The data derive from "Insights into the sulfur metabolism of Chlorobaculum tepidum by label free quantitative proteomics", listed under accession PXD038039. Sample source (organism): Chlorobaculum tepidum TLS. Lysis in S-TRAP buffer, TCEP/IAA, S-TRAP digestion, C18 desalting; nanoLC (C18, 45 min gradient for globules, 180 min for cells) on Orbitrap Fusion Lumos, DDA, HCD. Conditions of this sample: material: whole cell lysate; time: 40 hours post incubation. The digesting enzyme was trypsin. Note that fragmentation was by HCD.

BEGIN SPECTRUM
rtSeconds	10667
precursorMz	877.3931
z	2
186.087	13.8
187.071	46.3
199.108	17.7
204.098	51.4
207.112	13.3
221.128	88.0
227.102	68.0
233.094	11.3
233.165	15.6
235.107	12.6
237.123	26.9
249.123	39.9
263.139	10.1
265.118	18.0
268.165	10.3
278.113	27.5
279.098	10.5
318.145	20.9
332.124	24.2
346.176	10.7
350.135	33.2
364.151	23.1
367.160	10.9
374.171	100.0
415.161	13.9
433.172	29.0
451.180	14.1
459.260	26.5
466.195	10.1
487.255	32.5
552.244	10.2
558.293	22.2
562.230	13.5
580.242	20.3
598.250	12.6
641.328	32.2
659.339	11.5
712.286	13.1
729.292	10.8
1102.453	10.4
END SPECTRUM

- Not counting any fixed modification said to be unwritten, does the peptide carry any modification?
  Modifications to report: none.

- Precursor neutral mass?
  The calculation (m/z − 1.00728) × 2 returns 1752.772 Da.

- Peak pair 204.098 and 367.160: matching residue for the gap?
  That is a gap of 163.062, so it matches tyrosine (Y) (residue mass 163.063).

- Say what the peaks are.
  y2 +NA = 204.098, y3 +Y = 367.160, b2 +TF = 249.123, b3 +D = 364.151, b4 +S = 451.180, b5 +F = 598.250, b6 +M = 729.292, b9 +PEF = 1102.453, y2-H2O = 186.087, y2-NH3 = 187.071, y3-NH3 = 350.135, b4-H2O = 433.172, b5-H2O = 580.242, a2 = 221.128, internal PEF = 374.171, internal PEFI = 487.255, internal PEFIA = 558.293, internal PEFIAT = 659.339

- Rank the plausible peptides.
  TFDSFMPEFIATYNA (prob. 99%)